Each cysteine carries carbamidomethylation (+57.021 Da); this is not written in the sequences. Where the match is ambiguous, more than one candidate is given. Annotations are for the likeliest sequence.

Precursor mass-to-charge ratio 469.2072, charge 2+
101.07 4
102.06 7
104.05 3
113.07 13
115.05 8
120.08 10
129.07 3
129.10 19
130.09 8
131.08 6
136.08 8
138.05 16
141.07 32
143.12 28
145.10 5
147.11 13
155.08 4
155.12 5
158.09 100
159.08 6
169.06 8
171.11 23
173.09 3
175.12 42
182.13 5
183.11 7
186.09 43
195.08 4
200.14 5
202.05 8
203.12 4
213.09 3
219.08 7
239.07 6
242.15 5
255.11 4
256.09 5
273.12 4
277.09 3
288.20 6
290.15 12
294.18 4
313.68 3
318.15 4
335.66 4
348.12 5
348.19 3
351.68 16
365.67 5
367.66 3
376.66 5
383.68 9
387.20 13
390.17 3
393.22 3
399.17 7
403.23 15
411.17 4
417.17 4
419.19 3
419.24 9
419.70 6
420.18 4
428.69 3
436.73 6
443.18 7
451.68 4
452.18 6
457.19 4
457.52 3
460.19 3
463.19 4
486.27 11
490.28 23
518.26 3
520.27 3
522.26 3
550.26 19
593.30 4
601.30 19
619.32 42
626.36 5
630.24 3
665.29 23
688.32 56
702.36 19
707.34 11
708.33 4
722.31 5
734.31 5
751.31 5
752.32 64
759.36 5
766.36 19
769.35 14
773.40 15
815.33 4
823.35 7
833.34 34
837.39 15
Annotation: y1 +R at 175.12; y2 +D at 290.15; y3 +L at 403.23; y4 +M[+15.9949] at 550.26; y5 +D at 665.29; y6 +S at 752.32; y6^2+ at 376.66; b2 +NA at 186.09; b3 +S at 273.12; y4-64 at 486.27; y5-64 at 601.30; y6-64 at 688.32; y6-18 at 734.31; y6-18^2+ at 367.66; y7-64 at 759.36; b2-17 at 169.06; b3-18 at 255.11; b3-17 at 256.09; a2 at 158.09; p-18^2+ at 460.19; immonium M at 104.05
Peptide matches:
- NASDM[+15.9949]LDR, confident, 99%
Modified residues: oxidation on M5 | Formula: C35H60N12O16S | Calculated monoisotopic mass: 936.3971 Da | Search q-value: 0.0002 | Residues the ladder does not order: N1-A2
Likely co-fragmented peptide: VAM[+15.9949]EAMIR, charge 2, m/z 468.74; its peaks: b2 at 171.11; y2 at 288.20; b3 at 318.15; y3 at 419.24; y4 at 490.28; y5 at 619.32; y6 at 766.36; y7 at 837.39

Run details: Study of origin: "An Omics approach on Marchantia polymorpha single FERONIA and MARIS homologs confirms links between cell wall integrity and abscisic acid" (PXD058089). The sample derives from Marchantia polymorpha. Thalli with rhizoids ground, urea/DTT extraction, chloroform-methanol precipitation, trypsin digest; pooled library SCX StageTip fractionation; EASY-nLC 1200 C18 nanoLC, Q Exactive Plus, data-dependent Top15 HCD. The sample: run type: fraction series; material: thallus with rhizoids; pooled conditions: Tak-1, Tak-2, Mpfer-1, Mpmri-1; extract: strong cation exchange fractionation; fraction: SCX fraction 5. Proteins were subjected to digestion with trypsin. MS instrument: Q Exactive Plus | fragmentation: HCD.